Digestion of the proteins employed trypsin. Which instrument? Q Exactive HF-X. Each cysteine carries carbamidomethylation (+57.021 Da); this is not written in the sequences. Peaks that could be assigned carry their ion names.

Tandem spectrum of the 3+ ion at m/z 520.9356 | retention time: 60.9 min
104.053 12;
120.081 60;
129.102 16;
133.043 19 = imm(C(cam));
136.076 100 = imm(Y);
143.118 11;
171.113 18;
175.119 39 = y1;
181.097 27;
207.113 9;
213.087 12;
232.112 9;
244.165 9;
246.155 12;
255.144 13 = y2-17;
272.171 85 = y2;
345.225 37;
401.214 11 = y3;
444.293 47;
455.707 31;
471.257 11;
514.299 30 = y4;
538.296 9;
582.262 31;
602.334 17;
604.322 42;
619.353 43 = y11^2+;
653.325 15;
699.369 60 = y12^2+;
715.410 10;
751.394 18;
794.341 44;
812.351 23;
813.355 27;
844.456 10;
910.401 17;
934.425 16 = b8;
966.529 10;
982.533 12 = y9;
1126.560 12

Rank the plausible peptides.
YCVRPNSGIIEPR 0.99

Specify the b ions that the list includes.
b8.

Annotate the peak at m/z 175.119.
It is y1 at m/z 175.119: the last residue (R), charge 1+.

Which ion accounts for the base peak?
m/z: 136.076 | Ion: imm(Y) | Description: the immonium ion of tyrosine

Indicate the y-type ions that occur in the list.
y1, y2, y3, y4, y9, y11 and y12.